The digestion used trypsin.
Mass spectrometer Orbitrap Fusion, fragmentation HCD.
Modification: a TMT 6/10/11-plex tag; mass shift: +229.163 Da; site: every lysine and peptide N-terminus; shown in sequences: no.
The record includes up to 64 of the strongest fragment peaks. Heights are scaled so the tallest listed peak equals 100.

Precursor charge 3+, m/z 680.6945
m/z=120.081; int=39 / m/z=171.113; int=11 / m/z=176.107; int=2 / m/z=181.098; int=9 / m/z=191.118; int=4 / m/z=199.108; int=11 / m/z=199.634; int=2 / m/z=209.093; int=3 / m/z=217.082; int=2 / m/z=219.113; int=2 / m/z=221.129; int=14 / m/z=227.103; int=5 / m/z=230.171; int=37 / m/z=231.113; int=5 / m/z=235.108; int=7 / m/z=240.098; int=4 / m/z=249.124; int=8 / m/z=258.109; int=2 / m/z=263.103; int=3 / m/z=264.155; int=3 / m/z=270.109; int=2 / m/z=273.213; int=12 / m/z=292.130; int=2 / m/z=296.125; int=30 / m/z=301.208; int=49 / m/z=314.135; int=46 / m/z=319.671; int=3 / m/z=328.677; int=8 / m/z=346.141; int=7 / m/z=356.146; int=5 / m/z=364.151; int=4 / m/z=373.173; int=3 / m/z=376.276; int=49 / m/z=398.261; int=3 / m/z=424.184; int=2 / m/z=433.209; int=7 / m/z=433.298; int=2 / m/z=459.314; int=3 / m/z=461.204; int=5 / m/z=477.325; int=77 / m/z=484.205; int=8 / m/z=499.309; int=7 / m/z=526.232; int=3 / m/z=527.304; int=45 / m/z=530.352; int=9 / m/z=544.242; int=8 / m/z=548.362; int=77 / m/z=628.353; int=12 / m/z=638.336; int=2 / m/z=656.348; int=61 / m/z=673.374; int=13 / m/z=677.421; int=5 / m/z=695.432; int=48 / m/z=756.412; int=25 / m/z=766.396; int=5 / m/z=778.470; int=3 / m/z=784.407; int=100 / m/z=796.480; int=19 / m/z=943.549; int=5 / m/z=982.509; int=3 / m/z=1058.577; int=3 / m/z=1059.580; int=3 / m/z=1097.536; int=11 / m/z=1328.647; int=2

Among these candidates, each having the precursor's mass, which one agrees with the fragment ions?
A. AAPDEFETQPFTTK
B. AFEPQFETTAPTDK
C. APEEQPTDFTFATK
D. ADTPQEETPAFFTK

C, peptide APEEQPTDFTFATK. Matched b and y ions by option: 3 for A, 2 for B, 14 for C and 3 for D.

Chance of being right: 0.99
Annotated peaks:
376.276: y1
477.325: y2
548.362: y3
695.432: y4
796.480: y5
943.549: y6
1058.577: y7
301.208: b1
398.261: b2
527.304: b3
656.348: b4
784.407: b5
982.509: b7
1097.536: b8
459.314: y2-H2O
530.352: y3-H2O
677.421: y4-H2O
778.470: y5-H2O
638.336: b4-H2O
766.396: b5-H2O
273.213: a1
499.309: a3
628.353: a4
756.412: a5
171.113: PT-CO internal
181.098: PT-H2O internal
191.118: FA-CO internal
199.108: PT internal
209.093: PE-H2O internal
217.082: TD internal
219.113: FA internal
221.129: FT-CO internal
227.103: PE internal
231.113: FT-H2O internal
235.108: DF-CO internal
240.098: EQ-H2O internal
249.124: FT internal
258.109: EQ internal
263.103: DF internal
296.125: PTD-H2O internal
314.135: PTD internal
346.141: TDF-H2O internal
356.146: PEE internal
364.151: TDF internal
461.204: PTDF internal
484.205: PEEQ internal
120.081: immonium F
230.171: cleaved tag
1059.580: y7 M+1